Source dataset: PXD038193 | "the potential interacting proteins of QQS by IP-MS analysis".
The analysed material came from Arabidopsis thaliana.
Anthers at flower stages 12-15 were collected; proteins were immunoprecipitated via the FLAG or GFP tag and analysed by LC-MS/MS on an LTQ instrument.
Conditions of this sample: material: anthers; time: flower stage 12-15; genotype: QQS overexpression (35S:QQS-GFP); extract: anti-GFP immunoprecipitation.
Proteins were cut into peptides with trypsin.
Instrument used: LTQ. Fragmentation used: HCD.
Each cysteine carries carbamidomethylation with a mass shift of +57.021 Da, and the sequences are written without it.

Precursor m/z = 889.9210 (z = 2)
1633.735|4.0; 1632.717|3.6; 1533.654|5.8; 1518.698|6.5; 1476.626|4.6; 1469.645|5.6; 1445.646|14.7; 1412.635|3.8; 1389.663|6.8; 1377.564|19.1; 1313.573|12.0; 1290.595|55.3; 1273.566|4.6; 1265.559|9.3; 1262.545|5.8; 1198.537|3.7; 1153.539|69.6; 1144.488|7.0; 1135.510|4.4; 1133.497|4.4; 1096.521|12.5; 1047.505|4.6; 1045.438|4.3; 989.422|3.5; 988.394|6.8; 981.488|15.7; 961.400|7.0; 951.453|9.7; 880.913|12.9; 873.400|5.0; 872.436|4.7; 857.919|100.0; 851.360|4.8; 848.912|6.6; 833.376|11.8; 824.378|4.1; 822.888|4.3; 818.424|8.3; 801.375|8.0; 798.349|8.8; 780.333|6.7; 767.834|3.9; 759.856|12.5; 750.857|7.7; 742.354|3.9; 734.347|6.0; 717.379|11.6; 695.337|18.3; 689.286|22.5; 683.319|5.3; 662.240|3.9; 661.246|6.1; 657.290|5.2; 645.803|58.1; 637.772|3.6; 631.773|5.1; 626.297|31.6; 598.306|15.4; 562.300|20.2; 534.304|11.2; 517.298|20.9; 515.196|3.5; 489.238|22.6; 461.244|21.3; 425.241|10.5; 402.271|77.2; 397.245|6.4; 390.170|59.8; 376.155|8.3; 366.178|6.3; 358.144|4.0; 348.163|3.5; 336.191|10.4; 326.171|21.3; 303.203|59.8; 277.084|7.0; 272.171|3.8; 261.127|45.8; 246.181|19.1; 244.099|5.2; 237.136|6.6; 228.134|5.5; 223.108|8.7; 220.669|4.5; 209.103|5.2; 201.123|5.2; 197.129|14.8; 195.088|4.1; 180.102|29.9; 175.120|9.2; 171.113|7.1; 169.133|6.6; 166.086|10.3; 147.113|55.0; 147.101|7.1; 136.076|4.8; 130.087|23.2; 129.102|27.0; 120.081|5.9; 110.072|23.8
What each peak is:
| m/z | ion |
|---|---|
| 147.113 | y1 |
| 246.181 | y2 |
| 303.203 | y3 |
| 402.271 | y4 |
| 517.298 | y5 |
| 717.379 | y7 |
| 818.424 | y8 |
| 981.488 | y9 |
| 1096.521 | y10 |
| 1153.539 | y11 |
| 1290.595 | y12 |
| 645.803 | y12^2+ |
| 1389.663 | y13 |
| 695.337 | y13^2+ |
| 1518.698 | y14 |
| 759.856 | y14^2+ |
| 833.376 | y15^2+ |
| 261.127 | b2 |
| 390.170 | b3 |
| 489.238 | b4 |
| 626.297 | b5 |
| 683.319 | b6 |
| 798.349 | b7 |
| 1133.497 | b10 |
| 1262.545 | b11 |
| 631.773 | b11^2+ |
| 1377.564 | b12 |
| 689.286 | b12^2+ |
| 1476.626 | b13 |
| 1533.654 | b14 |
| 1632.717 | b15 |
| 129.102 | y1-H2O |
| 130.087 | y1-NH3 |
| 1273.566 | y12-NH3 |
| 750.857 | y14-H2O^2+ |
| 801.375 | y15-CH4SO^2+ |
| 824.378 | y15-H2O^2+ |
| 197.129 | b2-CH4SO |
| 326.171 | b3-CH4SO |
| 425.241 | b4-CH4SO |
| 562.300 | b5-CH4SO |
| 734.347 | b7-CH4SO |
| 780.333 | b7-H2O |
| 1198.537 | b11-CH4SO |
| 1313.573 | b12-CH4SO |
| 1412.635 | b13-CH4SO |
| 461.244 | a4 |
| 598.306 | a5 |
| 857.919 | parent-CH4SO^2+ |
| 880.913 | parent-H2O^2+ |
| 195.088 | internal HG |
| 237.136 | internal VH |
| 277.084 | internal M(+15.99)E |
| 358.144 | internal M(+15.99)EV-H2O |
| 366.178 | internal EVH |
| 376.155 | internal M(+15.99)EV |
| 110.072 | imm(H) |
| 136.076 | imm(Y) |
Sequences that fit:
1) LM(+15.99)EVHGDYTAEDVGVK (confidence 99%)
Mods: oxidation on M2
Calculated mass: 1777.8193 Da
Precursor error: +4.6 ppm
Matched intensity: 80%
Backbone bonds with an ion: 15 of 15
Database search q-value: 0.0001
Observed mass: 1777.827 Da